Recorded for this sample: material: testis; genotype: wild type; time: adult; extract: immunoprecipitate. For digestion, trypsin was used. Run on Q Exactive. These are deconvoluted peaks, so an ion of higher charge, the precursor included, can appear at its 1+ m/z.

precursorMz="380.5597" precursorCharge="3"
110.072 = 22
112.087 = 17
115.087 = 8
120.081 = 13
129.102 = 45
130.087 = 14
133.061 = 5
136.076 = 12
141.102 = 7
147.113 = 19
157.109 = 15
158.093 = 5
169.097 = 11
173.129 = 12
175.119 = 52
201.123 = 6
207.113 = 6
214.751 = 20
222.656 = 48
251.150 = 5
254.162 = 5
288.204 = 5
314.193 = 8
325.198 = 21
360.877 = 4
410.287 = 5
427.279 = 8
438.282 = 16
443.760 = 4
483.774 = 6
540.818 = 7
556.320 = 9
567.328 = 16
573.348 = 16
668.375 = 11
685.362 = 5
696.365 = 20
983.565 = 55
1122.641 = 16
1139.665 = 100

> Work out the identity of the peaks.
175.119	y1+ +R
288.204	y2+ +L
222.656	y3++ +R
573.348	y4+ +E
567.328	b5+
696.365	b6+ +E
157.109	y1-H2O+
158.093	y1-NH3+
427.279	y3-NH3+
556.320	y4-NH3+
668.375	a6+
1139.665	p+
325.198	int(RPA)
438.282	int(LRPA)
112.087	imm(R-NH3)

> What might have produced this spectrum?
ELRPAERLR (prob. 0.98)

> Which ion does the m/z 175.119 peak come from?
At m/z 175.119 the ion is y1+, which denotes the last residue (R), charge 1+.

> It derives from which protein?
Isoform 4 of RING finger protein 214 (Rnf214, Q8BFU3-4), residues 623 to 631.

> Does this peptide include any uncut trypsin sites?
No cut occurred after R7, so the count is 1.